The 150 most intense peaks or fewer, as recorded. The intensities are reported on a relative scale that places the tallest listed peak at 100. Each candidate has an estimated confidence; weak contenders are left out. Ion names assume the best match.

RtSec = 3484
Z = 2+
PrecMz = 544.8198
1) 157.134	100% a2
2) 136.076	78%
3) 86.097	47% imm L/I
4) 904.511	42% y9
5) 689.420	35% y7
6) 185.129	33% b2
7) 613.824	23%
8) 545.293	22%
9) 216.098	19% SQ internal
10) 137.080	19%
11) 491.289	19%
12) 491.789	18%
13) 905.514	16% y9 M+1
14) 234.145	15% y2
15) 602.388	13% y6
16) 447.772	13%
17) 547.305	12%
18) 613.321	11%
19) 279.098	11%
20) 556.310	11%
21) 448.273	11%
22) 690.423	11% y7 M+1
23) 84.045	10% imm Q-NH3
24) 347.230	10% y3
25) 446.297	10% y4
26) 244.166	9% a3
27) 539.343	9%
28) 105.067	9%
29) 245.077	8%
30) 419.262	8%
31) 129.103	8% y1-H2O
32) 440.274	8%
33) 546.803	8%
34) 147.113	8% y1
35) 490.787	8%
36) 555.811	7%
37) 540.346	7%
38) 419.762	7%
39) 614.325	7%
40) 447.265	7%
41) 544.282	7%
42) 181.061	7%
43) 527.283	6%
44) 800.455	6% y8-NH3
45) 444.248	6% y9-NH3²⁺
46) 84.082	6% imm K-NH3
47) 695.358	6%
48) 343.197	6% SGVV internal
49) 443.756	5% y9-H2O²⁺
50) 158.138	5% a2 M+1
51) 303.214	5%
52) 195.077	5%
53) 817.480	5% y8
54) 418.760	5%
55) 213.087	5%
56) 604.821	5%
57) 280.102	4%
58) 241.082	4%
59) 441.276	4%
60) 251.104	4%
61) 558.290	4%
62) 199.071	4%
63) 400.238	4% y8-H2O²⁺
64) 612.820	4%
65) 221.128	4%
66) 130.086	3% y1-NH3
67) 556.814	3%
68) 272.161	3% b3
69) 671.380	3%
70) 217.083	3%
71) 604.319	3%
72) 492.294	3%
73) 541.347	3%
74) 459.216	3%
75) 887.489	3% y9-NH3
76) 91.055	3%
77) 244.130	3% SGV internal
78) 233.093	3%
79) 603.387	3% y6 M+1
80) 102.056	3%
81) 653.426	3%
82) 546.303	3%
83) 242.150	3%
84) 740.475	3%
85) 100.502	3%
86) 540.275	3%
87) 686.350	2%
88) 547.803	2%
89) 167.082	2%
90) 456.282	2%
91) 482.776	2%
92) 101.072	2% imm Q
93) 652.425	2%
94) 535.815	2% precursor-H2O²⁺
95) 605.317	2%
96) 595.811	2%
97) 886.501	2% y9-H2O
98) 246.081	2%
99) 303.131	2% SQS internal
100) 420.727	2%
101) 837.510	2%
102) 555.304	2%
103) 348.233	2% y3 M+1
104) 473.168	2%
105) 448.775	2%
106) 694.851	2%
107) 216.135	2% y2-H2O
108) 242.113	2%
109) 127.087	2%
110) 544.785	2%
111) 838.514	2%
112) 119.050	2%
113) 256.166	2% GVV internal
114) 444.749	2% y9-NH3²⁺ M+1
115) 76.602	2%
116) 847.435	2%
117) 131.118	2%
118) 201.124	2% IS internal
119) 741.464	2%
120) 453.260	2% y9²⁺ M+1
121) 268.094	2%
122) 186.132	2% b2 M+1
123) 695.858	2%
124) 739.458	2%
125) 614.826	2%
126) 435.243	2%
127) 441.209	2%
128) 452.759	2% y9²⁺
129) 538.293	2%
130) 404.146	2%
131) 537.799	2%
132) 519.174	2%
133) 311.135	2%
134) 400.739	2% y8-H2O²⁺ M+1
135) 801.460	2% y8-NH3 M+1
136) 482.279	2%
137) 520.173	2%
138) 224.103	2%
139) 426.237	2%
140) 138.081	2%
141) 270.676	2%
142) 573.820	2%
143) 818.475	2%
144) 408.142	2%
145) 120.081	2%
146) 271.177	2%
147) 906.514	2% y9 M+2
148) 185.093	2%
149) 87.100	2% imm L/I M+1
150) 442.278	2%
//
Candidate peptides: {"AISQSGVVISK": "near certain, 99%"}
Elemental formula: C47H85N13O16 | Error: +1.2 ppm | Intensity explained: 46% | Cleavages seen: 8 of 10 | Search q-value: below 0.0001 | From protein: Carboxylesterase 3A (Ces3a, Q63880) | Residues: 254-264

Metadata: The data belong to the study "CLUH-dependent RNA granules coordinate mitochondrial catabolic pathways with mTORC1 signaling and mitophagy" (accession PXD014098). Organism: Mus musculus. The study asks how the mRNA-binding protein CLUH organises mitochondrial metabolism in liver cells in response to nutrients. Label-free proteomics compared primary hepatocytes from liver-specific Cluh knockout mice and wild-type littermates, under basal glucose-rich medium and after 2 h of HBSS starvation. Experimental condition: material: primary hepatocytes; genotype: liver-specific Cluh knockout. Proteins were cut into peptides with trypsin. Acquisition: HCD on Q Exactive.